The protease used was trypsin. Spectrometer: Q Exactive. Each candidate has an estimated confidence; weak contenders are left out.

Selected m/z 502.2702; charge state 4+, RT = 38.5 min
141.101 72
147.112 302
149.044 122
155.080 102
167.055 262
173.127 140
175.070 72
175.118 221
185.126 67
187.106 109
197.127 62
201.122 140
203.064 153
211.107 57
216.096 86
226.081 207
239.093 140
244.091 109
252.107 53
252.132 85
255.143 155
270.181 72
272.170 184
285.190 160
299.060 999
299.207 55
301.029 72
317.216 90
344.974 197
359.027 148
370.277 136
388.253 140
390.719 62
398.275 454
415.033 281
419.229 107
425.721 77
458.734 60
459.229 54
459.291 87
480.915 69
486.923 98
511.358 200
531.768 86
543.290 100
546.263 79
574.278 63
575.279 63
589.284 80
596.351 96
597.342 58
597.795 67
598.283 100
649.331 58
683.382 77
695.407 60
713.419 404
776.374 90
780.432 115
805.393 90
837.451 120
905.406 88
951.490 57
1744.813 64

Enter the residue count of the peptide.
20 residues.

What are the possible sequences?
  KGVLISDVNENGPSHAAGIK - 0.99

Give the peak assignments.
b_4 = 398.275, b_7 = 713.419, y_1 = 147.112, b_5 = 511.358, b_3 = 285.190, y_4 = 388.253, a_4 = 370.277, y_9 = 837.451, y_8 = 780.432, y_9++ = 419.229, y_6 = 596.351, y_3 = 317.216, y_5 = 459.291, y_11-H2O++ = 531.768, y_12-NH3++ = 589.284, y_7 = 683.382, GVL internal = 270.181, y_12++ = 597.795, y_8++ = 390.719, b_7-H2O = 695.407, y_10 = 951.490, y_3-H2O = 299.207

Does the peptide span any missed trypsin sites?
The peptide has 1, after K1.

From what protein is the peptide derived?
Putative periplasmic serine endoprotease DegP-like (htrA, A0A0K2GGK4), residues 313 to 332.

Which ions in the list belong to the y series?
y1, y3, y4, y5, y6, y7, y8, y9, y10 and y12.

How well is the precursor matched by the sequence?
The m/z should be 502.2721 in theory, so the error is -3.8 ppm.